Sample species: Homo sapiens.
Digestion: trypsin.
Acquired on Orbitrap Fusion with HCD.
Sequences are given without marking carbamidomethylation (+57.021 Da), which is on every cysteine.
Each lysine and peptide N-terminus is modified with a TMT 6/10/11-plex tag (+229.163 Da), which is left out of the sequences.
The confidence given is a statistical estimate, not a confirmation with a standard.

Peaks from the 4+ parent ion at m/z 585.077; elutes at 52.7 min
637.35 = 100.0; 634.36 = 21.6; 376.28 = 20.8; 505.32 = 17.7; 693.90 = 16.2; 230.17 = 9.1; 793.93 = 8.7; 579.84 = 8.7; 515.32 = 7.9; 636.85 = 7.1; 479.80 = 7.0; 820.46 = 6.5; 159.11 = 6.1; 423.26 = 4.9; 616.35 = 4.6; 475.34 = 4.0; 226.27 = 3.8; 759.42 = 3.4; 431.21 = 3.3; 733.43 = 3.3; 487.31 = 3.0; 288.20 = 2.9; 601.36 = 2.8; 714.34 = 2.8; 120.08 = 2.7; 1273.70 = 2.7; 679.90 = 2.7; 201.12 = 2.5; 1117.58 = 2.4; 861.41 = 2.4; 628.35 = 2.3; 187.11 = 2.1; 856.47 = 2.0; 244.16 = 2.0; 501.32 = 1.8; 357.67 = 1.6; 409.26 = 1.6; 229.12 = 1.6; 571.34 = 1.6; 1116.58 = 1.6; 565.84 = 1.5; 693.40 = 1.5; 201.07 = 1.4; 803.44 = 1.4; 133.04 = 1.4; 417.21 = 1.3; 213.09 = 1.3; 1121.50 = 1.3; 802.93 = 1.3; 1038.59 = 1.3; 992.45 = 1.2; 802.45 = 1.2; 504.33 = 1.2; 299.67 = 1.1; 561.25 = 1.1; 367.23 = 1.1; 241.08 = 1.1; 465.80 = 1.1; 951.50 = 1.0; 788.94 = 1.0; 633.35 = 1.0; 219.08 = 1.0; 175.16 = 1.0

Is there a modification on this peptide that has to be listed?
The answer is no.

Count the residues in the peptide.
The peptide has 14 residues.

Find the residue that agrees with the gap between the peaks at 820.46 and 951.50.
The spacing of 131.04 matches methionine (M), whose residue mass is 131.04.

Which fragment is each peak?
376.28 -> y1 +K; 505.32 -> y2 +E; 634.36 -> y3 +E; 733.43 -> y4 +V; 820.46 -> y5 +S; 951.50 -> y6 +M; 423.26 -> b3^2 +EKE; 479.80 -> b4^2 +L; 515.32 -> b5^2 +A; 579.84 -> b6^2 +E; 1273.70 -> b7 +D; 637.35 -> b7^2; 693.90 -> b8^2 +I; 759.42 -> b9^2 +M; 802.93 -> b10^2 +S; 487.31 -> y2-H2O; 244.16 -> y2-H2O^2; 616.35 -> y3-H2O; 802.45 -> y5-H2O; 803.44 -> y5-NH3; 628.35 -> b7-H2O^2; 793.93 -> b10-H2O^2; 159.11 -> int(SV-CO); 187.11 -> int(SV); 201.07 -> int(MS-H2O); 201.12 -> int(DI-CO); 219.08 -> int(MS); 229.12 -> int(DI); 230.17 -> whole tag

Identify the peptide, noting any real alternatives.
- EKELAEDIMSVEEK (99%)

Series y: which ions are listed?
y1, y2, y3, y4, y5 and y6.